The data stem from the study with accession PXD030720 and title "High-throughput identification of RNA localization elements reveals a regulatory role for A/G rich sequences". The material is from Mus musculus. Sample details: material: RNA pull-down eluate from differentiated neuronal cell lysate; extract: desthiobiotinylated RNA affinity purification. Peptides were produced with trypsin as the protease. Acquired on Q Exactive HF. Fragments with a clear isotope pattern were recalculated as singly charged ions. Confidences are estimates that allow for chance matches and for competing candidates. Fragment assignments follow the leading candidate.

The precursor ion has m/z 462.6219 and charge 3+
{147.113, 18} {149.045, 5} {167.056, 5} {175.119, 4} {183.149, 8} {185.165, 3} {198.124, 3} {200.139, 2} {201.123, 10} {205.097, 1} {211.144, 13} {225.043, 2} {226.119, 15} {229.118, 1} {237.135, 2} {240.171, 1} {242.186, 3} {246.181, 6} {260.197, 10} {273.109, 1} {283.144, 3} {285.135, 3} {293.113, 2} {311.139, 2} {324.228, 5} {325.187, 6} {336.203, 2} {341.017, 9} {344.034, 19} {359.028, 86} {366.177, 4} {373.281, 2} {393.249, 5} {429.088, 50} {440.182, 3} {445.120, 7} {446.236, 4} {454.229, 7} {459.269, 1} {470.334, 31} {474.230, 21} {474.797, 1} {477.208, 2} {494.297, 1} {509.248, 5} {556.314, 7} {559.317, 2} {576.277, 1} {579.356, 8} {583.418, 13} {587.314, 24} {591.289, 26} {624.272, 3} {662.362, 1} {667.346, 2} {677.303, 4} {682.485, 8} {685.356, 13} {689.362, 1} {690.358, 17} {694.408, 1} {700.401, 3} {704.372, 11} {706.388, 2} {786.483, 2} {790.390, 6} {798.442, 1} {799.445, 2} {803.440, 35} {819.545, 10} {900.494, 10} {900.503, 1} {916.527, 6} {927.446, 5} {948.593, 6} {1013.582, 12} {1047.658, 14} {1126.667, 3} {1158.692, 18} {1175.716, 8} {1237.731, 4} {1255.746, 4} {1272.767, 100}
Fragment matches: 147.113 -> y1 +K, 260.197 -> y2 +L, 373.281 -> y3 +L, 470.334 -> y4 +P, 583.418 -> y5 +L, 682.485 -> y6 +V, 819.545 -> y7 +H, 948.593 -> y8 +E, 474.797 -> y8 2+, 1047.658 -> y9 +V, 1175.716 -> y10 +Q, 1272.767 -> y11 +P, 211.144 -> b2 +LP, 704.372 -> b6, 803.440 -> b7 +V, 916.527 -> b8 +L, 1013.582 -> b9 +P, 1126.667 -> b10 +L, 242.186 -> y2-H2O, 1158.692 -> y10-NH3, 579.356 -> y10-H2O 2+, 1255.746 -> y11-NH3, 183.149 -> a2, 198.124 -> PQ-CO internal, 201.123 -> VE-CO internal, 226.119 -> PQ internal, 229.118 -> VE internal, 237.135 -> HV internal, 324.228 -> LPL internal, 325.187 -> PQV internal, 366.177 -> VEH internal, 454.229 -> PQVE internal, 591.289 -> PQVEH internal, 690.358 -> PQVEHV internal
Top hit: LPQVEHVLPLLK
Reliability: 0.99
Theoretical neutral mass: 1384.8442 Da
Precursor error: -0.3 ppm
Bonds covered: 11 of 11
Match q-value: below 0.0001